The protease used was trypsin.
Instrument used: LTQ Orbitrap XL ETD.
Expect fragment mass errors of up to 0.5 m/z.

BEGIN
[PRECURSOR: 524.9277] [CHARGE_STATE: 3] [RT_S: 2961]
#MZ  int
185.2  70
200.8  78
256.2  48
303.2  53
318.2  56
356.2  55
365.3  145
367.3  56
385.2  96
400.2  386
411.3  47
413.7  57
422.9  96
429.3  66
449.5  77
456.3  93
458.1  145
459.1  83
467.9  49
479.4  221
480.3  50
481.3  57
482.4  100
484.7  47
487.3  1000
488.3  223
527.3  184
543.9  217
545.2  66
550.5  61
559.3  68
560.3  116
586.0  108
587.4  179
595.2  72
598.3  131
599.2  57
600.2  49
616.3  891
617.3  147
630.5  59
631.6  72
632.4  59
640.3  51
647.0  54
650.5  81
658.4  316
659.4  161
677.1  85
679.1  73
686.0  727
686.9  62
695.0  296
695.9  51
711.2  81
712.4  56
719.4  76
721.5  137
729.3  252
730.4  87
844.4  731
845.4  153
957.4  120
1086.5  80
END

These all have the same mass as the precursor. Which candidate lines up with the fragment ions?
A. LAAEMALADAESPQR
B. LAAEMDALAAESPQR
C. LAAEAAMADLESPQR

It's C: LAAEAAMADLESPQR.

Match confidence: very strong, 99%
Fragment ions:
* 185.2 = b2
* 256.2 = b3
* 303.2 = y2
* 365.3 = b8(2+) or y6(2+)
* 385.2 = b4
* 400.2 = y3
* 422.9 = y7(2+) or b9(2+)
* 456.3 = b5
* 458.1 = y8(2+)
* 479.4 = b10(2+)
* 487.3 = y4
* 488.3 = y4 13C
* 527.3 = b6
* 543.9 = b11(2+)
* 559.3 = y10(2+)
* 586.0 = y11-H2O(2+)
* 587.4 = b12(2+)
* 598.3 = y5-H2O
* 616.3 = y5
* 617.3 = y5 13C
* 640.3 = b7-H2O
* 650.5 = y12-H2O(2+)
* 658.4 = b7
* 686.0 = y13-H2O(2+)
* 695.0 = y13(2+)
* 721.5 = y14-H2O(2+)
* 729.3 = y6 or b8
* 844.4 = y7 or b9
* 957.4 = b10
* 1086.5 = b11